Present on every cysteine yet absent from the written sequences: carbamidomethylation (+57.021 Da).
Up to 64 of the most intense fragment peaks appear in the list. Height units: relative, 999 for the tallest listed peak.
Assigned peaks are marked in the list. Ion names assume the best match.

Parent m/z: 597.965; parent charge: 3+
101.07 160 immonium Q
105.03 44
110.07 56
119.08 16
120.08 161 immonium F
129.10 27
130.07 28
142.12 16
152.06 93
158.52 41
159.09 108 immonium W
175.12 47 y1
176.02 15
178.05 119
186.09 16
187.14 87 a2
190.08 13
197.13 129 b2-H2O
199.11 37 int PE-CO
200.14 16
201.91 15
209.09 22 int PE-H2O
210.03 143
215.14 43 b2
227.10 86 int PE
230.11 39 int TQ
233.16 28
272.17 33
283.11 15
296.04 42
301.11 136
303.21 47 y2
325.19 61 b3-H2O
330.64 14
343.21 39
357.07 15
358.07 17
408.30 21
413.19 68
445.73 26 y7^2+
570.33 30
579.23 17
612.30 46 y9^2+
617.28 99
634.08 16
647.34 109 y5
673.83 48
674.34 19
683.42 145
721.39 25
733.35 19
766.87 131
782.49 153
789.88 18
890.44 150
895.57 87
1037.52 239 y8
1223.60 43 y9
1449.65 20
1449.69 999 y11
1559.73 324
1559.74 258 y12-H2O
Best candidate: LTQPEWFGWSQEKR
P(correct): 99%
Other candidates: none in contention
Modifications: none
Formula: C83H118N22O23
Bond coverage: 8 of 13
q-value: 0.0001
Source protein: Periplasmic oligopeptide-binding protein OppA (oppA, P23843)
Residues: 353-366
Species: Escherichia coli
Precursor neutral mass: 1790.873 Da

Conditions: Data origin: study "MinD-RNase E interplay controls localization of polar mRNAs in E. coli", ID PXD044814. Organism of origin: Escherichia coli. Recorded for this sample: strain: chi1488 (minicell-producing); material: minicells (cell poles); extract: anti-GFP pull-down of MS2-GFP-bound RNA, on-bead tryptic digest. enzyme=trypsin. Note that the instrument was Q Exactive Plus. Multiply charged fragments may be listed at their singly charged m/z, since the data were charge-deconvoluted.